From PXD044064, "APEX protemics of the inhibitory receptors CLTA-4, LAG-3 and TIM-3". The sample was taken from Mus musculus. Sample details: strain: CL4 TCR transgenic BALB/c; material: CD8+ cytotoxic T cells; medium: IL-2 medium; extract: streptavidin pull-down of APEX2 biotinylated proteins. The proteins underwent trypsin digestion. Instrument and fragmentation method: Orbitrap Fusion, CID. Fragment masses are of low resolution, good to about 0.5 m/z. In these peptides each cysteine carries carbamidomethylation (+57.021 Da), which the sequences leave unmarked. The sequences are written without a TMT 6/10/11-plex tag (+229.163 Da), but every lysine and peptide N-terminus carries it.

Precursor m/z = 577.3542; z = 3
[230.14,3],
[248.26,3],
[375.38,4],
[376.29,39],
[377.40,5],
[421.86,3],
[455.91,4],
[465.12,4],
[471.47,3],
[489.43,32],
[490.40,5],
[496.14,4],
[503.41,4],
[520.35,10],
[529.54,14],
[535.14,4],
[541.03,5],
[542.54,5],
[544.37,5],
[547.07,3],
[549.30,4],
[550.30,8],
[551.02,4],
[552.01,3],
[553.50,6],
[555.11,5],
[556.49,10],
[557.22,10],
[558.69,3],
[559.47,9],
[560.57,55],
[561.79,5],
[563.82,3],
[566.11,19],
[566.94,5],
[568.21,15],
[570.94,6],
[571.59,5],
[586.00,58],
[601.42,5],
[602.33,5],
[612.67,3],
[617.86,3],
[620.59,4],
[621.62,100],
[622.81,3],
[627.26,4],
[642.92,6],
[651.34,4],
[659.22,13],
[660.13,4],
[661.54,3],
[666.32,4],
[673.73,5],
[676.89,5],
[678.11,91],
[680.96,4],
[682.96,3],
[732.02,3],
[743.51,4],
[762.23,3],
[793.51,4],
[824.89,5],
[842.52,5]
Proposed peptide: EIELQSQLALK, 0.99
Mods: only the fixed ones
Molecular formula: C72[13C]8H138N16[15N]2O23
Theoretical neutral mass: 1729.0391 Da
Error: +0.9 ppm
Intensity explained: 63%
Backbone bonds with an ion: 6 of 10
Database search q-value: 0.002
Neutral mass: 1729.041 Da
Ions assigned:
ion	m/z
y1	376.29
y1 isotope	377.40
y2	489.43
y2 isotope	490.40
b7-H2O²⁺	520.35
b7²⁺	529.54
y8-H2O²⁺	556.49
y3	560.57
b8²⁺	586.00
b3	601.42
b9²⁺	621.62
b10²⁺	678.11
b5	842.52